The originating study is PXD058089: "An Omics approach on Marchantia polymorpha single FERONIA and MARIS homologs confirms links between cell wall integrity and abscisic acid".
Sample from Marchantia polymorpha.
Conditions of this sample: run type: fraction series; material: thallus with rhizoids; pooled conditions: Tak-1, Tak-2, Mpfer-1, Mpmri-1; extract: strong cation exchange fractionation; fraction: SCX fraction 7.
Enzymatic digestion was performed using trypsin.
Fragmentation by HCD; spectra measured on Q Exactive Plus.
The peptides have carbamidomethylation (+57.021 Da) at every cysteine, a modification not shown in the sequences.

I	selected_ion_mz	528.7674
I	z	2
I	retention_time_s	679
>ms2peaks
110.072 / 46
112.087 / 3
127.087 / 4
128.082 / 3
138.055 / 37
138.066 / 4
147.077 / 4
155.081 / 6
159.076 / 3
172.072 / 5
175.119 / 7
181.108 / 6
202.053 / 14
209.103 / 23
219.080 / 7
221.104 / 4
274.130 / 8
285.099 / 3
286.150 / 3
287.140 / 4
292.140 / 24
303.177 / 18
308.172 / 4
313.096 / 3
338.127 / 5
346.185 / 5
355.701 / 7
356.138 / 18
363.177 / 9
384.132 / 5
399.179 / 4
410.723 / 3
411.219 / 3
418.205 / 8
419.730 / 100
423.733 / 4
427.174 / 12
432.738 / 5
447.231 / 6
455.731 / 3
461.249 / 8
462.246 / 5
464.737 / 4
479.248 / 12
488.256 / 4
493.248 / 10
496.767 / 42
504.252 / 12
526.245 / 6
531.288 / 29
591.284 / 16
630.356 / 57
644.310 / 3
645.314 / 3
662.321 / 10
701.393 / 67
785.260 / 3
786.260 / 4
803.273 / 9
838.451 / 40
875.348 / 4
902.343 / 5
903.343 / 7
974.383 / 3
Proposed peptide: AM[Oxidation]HAVIDRQ (confidence 99%)
Modified residues: oxidation on M2 | Chemical formula: C43H73N15O14S | Calculated monoisotopic mass: 1055.5182 Da | Precursor error: +1.9 ppm | Intensity explained: 72% | From protein: Ribulose bisphosphate carboxylase large chain (rbcL, P06292) | Neutral mass: 1055.520 Da | Residues whose order the peaks leave open: none
Fragment ions:
- imm. H, 110.072
- imm. R-NH3, 112.087
- y1, 147.077
- b2-CH4SO, 155.081
- int(HA-CO), 181.108
- int(HA), 209.103
- b2, 219.080
- int(M[Oxidation]H), 285.099
- y2-NH3, 286.150
- b3-CH4SO, 292.140
- y2, 303.177
- int(HAV), 308.172
- b3-H2O, 338.127
- b3, 356.138
- b4-CH4SO, 363.177
- a4, 399.179
- y7-H2O 2+, 410.723
- y7-NH3 2+, 411.219
- y3, 418.205
- y7 2+, 419.730
- b4, 427.174
- b8 2+, 455.731
- y8-CH4SO 2+, 461.249
- b5-CH4SO, 462.246
- y8 2+, 493.248
- p-CH4SO 2+, 496.767
- b5, 526.245
- y4, 531.288
- y5, 630.356
- y6, 701.393
- y7, 838.451